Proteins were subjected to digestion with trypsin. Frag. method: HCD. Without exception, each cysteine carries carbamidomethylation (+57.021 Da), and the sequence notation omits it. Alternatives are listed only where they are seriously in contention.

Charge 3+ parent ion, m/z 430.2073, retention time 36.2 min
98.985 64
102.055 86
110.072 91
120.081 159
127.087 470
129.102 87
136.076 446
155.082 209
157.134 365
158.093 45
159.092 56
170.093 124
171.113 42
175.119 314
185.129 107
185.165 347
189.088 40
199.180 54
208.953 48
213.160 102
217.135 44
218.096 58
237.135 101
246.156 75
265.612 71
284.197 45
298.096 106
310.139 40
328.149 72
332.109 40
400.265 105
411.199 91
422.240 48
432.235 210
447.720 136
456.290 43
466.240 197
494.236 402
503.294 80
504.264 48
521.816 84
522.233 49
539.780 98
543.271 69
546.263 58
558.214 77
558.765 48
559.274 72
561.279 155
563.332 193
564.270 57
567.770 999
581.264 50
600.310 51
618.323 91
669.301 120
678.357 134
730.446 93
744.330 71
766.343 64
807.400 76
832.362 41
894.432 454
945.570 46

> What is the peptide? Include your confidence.
GPFSRYDYQR [high, 99%]

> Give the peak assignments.
175.12 = y1, 466.24 = y3, 581.26 = y4, 744.33 = y5, 494.24 = y7 2+, 567.77 = y8 2+, 411.20 = y9 3+, 155.08 = b2, 158.09 = y1-NH3, 558.77 = y8-H2O 2+, 127.09 = a2, 522.23 = SRYD internal, 120.08 = Imm-F, 136.08 = Imm-Y